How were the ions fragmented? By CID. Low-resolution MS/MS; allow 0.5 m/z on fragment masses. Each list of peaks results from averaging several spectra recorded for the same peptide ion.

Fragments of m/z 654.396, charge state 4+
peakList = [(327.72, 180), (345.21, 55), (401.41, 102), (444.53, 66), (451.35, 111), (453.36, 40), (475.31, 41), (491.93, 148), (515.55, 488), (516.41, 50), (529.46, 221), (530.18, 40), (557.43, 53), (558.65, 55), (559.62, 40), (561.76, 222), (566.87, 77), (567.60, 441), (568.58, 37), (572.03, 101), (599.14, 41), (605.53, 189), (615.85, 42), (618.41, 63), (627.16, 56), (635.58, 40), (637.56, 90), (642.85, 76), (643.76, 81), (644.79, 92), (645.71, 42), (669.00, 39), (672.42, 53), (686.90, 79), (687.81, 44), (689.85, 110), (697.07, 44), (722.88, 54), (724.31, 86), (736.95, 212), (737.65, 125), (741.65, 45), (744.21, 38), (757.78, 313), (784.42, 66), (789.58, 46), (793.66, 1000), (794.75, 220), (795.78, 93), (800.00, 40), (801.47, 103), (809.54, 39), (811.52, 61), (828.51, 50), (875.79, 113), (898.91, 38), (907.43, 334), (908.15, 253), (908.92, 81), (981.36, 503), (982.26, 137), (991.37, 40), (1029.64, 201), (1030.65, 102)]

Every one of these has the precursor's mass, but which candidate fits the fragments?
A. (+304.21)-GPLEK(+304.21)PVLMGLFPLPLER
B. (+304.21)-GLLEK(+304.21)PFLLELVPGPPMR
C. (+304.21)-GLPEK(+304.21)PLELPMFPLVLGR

Option: C; peptide: (+304.21)-GLPEK(+304.21)PLELPMFPLVLGR.

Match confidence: 0.99
Assignments: {"793.66": "b9++", "981.36": "b12++", "515.55": "y9++", "567.60": "b5++", "907.43": "b11++", "736.95": "b8++", "1029.64": "y9 or b13++", "327.72": "y6++", "801.47": "y7", "401.41": "y7++", "572.03": "y10++", "345.21": "y3", "557.43": "y5", "741.65": "y13++", "475.31": "b2"}